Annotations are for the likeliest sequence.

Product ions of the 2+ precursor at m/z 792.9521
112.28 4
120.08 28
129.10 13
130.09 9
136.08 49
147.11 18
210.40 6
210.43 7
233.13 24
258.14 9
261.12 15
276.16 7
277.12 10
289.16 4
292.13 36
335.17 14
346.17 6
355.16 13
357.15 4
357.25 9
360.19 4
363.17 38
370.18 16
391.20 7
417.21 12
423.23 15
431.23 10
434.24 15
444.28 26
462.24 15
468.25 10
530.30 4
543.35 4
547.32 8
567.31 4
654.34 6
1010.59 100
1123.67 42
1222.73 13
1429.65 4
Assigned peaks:
1010.59  y9
136.08  Imm-Y
1123.67  y10
363.17  b4
292.13  b3
444.28  y4
147.11  y1
462.24  b5
434.24  a5
335.17  a4
355.16  int. PEQ
1222.73  y11
129.10  y1-H2O
468.25  int. LPEQ
130.09  y1-NH3
357.25  y3
391.20  int. GYAV
543.35  y5
567.31  int. PEQLV
Candidates, best first:
1. AGYAVLPEQLVSPIK [very high, 99%]
Modifications: none | Chemical formula: C74H121N17O21 | Theoretical neutral mass: 1583.8923 Da | Precursor mass error: -1.7 ppm | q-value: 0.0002 | Protein match: Pyridoxal phosphate-dependent transferase (CD630_25020, Q182I8) | Observed mass: 1583.890 Da

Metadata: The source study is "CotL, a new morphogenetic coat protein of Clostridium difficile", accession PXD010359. The origin of the sample is Clostridioides difficile 630. Sample conditions: strain: 630; material: spores; extract: total spore proteins, urea 8 M. Proteolysis: trypsin. The measurements used Q Exactive HF as the mass spectrometer and HCD for fragmentation.